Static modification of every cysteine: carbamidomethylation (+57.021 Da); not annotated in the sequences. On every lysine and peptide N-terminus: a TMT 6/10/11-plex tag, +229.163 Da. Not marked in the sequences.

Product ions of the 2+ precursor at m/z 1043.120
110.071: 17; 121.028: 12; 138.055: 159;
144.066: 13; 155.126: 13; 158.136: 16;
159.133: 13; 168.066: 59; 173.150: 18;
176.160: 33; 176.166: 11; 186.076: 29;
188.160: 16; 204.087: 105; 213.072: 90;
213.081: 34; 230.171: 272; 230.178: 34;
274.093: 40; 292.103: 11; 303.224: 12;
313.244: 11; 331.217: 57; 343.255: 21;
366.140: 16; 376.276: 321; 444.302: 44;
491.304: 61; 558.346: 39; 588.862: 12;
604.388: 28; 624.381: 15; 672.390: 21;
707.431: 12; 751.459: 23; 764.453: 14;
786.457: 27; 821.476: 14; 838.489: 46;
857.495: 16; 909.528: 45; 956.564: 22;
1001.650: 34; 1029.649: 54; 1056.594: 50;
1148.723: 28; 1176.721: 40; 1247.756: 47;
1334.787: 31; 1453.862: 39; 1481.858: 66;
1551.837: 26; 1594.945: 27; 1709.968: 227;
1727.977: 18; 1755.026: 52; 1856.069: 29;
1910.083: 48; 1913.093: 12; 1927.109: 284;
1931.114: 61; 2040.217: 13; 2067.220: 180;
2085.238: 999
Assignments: 376.28: y1+ +K, 491.30: y2+ +D, 604.39: y3+ +I, 751.46: y4+ +F, 838.49: y5+ +S, 909.53: y6+ +A, 1056.59: y7+ +F, 707.43: y8++ +K, 764.45: y9++ +N, 821.48: y10++ +N, 1755.03: y11+ +L, 331.22: b1+ +T, 444.30: b2+ +L, 558.35: b3+ +N, 672.39: b4+ +N, 1029.65: b5+ +K, 1176.72: b6+ +F, 588.86: b6++, 1247.76: b7+ +A, 624.38: b7++, 1334.79: b8+ +S, 1481.86: b9+ +F, 1594.95: b10+ +I, 1709.97: b11+ +D, 303.22: a1+, 1001.65: a5+, 1148.72: a6+, 1453.86: a9+, 2085.24: precursor+, 230.17: intact tag
Likeliest peptide: TLNNKFASFIDK (secure, 99%)
Chemical formula: C88[13C]12H160N19[15N]3O25 | Calculated mass: 2084.2239 Da | Backbone bonds with an ion: 11 of 11 | Precursor neutral mass: 2084.225 Da | Order not shown by the fragments: none

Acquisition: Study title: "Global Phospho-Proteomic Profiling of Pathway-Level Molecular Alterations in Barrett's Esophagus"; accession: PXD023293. Sample origin: Homo sapiens. Sample conditions: material: esophageal biopsy; multiplexed: Barrett's esophagus, paired adjacent normal and non-Barrett's control biopsies. The peptides result from digestion with trypsin. Note that the instrument was Q Exactive HF-X. Multiply charged fragments may be listed at their singly charged m/z, since the data were charge-deconvoluted.